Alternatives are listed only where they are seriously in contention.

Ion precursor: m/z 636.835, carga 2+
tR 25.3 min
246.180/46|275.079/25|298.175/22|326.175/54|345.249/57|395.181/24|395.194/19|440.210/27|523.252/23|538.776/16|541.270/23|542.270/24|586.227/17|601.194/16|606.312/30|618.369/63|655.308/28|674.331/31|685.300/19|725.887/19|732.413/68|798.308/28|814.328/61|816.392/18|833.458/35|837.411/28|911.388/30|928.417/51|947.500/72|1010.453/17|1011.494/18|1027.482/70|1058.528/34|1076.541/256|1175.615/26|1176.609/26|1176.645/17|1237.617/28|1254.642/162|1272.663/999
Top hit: PVENTNC[+57.0215]LVVK
P(correct): 0.99
Other candidates: none
Share of listed intensity explained: 79%
Bonds covered: 8 of 10
Source protein: Lipoprotein (CCNA_03313, A0A0H3CC11)
Organism: Caulobacter vibrioides
Neutral mass: 1271.655 Da
Stretches of unproven order: C7-L8, V10-K11
Peak labels: 246.180 -> y2 | 298.175 -> a3 | 326.175 -> b3 | 345.249 -> y3 | 440.210 -> b4 | 523.252 -> b5-H2O | 538.776 -> y9(2+) | 541.270 -> b5 | 618.369 -> y5 | 655.308 -> b6 | 732.413 -> y6 | 798.308 -> b7-NH3 | 833.458 -> y7 | 911.388 -> b8-NH3 | 928.417 -> b8 | 947.500 -> y8 | 1010.453 -> b9-NH3 | 1027.482 -> b9 | 1058.528 -> y9-H2O | 1076.541 -> y9 | 1175.615 -> y10 | 1176.609 -> y10 iso1 | 1272.663 -> parent

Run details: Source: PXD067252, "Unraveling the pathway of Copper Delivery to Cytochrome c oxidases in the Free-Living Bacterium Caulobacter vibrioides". Taxonomy: Caulobacter vibrioides NA1000. The sample: strain: NA1000; material: whole cells. Enzyme: trypsin. Spectra from timsTOF Pro.